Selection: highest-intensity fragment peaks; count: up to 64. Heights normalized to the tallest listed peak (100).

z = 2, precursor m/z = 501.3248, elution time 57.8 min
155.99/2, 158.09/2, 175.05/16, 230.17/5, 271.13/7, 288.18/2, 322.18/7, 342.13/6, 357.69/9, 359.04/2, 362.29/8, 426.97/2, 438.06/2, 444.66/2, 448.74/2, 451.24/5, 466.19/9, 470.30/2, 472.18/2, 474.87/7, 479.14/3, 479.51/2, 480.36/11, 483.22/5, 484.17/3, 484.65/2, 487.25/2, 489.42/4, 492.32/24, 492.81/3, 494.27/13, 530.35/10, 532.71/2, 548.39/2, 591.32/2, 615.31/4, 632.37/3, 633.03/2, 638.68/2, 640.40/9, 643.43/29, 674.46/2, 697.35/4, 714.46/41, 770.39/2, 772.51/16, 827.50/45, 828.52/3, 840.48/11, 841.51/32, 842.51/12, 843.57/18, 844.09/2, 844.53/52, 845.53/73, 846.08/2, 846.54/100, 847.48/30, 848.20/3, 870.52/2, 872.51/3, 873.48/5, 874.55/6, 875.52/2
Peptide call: [+304.2071]-GPAIALR
Match probability: 0.65
Next best: [+304.2071]-GPALALR (0.30)
These differ only by I and L, which have the same mass.
Measured neutral mass: 1000.635 Da
Ion assignments, taking the likeliest candidate: y1 at 175.05 | y2 at 288.18 | y6 at 640.40 | b1 at 362.29 | b3 at 530.35 | b4 at 643.43 | b5 at 714.46 | b6 at 827.50 | y1-NH3 at 158.09 | y2-NH3 at 271.13 | y3-NH3 at 342.13 | precursor-H2O 2+ at 492.32 | b6 M+1 at 828.52

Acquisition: The sample is from Streptomyces formicae. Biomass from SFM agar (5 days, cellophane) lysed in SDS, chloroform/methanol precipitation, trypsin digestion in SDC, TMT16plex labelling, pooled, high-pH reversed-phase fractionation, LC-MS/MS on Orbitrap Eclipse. Conditions of this sample: material: whole-cell biomass; medium: SFM agar; time: 5 days growth. The peptides result from digestion with trypsin. Setup: Orbitrap Eclipse, CID. Fragment masses are of low resolution, good to about 0.5 m/z.